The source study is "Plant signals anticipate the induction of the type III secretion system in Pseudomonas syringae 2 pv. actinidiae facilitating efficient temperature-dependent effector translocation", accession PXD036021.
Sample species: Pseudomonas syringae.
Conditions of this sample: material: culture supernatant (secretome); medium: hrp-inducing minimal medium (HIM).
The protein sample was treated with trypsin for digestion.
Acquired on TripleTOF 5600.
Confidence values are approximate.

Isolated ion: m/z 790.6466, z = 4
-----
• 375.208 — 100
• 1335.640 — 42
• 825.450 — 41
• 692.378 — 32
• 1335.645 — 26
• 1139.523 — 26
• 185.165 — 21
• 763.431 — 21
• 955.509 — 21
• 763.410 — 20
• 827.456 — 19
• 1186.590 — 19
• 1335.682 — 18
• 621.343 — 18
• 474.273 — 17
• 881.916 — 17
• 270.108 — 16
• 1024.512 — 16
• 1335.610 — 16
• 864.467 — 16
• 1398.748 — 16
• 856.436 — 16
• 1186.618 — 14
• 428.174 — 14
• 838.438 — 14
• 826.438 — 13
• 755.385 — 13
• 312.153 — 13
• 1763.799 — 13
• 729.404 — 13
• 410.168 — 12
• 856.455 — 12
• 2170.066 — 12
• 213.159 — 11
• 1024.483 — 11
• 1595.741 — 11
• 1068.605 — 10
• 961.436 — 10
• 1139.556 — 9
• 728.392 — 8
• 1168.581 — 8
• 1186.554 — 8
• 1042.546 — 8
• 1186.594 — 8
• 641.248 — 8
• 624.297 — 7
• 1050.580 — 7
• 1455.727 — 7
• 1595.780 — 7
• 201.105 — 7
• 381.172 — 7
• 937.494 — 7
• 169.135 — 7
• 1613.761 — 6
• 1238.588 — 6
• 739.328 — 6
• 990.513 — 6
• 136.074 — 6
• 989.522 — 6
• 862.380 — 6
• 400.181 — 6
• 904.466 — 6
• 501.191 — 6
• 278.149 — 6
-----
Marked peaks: 278.149 y2 +MK | 375.208 y3 +P | 474.273 y4 +V | 621.343 y5 +F | 692.378 y6 +A | 763.410 y7 +A | 864.467 y8 +T | 1024.483 y9 +C(cam) | 1139.523 y10 +D | 1238.588 y11 +V | 1335.645 y12 +P | 213.159 b2 +LV | 1068.605 b10 | 1398.748 b14 | 1050.580 b10-H2O | 904.466 b19-NH3++ | 1139.556 b23-H2O++ | 185.165 a2 | 312.153 internal PVD
ID: LVPSIKDDVTVSGSPGNGTPVDC(cam)TAAFVPMK (confidence 0.90)
PTMs: carbamidomethylation on C23
Chemical formula: C137H223N35O46S2
Cleavages seen: 14 of 30
Protein: Polygalacturonase (pglA1, A0A2K4WS58)
Protein positions: 500-530
Protein's organism: Pseudomonas syringae
Measured neutral mass: 3158.557 Da
Stretches of unproven order: L1-V2, P3-T10, V11-S14, P15-T19, M30-K31